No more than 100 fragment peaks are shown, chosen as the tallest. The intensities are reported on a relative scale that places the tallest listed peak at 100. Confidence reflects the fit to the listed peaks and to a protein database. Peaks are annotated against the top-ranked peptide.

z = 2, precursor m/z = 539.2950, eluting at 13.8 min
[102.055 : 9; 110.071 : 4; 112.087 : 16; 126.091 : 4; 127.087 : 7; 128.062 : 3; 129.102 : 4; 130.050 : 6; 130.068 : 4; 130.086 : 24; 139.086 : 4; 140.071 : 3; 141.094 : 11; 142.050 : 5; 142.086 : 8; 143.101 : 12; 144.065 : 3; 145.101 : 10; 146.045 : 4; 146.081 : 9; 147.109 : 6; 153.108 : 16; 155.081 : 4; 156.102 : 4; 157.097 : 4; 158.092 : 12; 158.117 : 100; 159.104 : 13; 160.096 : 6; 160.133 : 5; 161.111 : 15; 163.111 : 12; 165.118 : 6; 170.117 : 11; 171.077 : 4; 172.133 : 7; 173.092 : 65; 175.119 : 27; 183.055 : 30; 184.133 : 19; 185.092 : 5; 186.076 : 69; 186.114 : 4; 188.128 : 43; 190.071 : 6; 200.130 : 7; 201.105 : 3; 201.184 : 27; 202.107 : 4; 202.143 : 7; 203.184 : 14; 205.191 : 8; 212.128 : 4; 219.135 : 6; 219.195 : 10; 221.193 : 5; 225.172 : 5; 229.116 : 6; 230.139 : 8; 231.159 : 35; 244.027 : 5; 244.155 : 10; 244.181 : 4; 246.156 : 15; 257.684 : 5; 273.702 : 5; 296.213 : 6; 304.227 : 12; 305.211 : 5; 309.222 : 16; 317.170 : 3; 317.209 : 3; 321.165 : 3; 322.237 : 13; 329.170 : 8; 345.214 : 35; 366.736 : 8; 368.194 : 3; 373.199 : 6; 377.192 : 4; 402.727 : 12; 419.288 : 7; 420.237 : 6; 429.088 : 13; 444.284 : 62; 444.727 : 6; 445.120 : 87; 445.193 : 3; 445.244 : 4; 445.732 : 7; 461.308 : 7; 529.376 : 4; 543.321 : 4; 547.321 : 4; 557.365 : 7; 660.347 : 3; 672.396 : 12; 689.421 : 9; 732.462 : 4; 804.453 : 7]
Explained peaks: 173.092 = y2 | 461.308 = b1 | 689.421 = b3 | 804.453 = b4 | 402.727 = b4^2 | 155.081 = y2-H2O | 557.365 = b2-NH3 | 672.396 = b3-NH3 | 444.727 = b5-NH3^2 | 112.087 = R-NH3 immonium | 305.211 = tag ion
Assignment: (itraq8)-RIDDTGP
Certainty: good, 90%
Lower-ranked matches: none found
Formula: C38[13C]7H76N13[15N]O16; Precursor mass error: -1.3 ppm; Share of listed intensity explained: 12%; Precursor neutral mass: 1076.575 Da

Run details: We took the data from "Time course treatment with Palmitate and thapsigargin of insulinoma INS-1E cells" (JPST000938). In terms of species, the sample is from Rattus rattus. Recorded for this sample: material: INS-1E insulinoma cells; strain: INS-1E. Cleavage enzyme: trypsin. Spectra were acquired by HCD fragmentation; the instrument was LTQ Orbitrap Velos.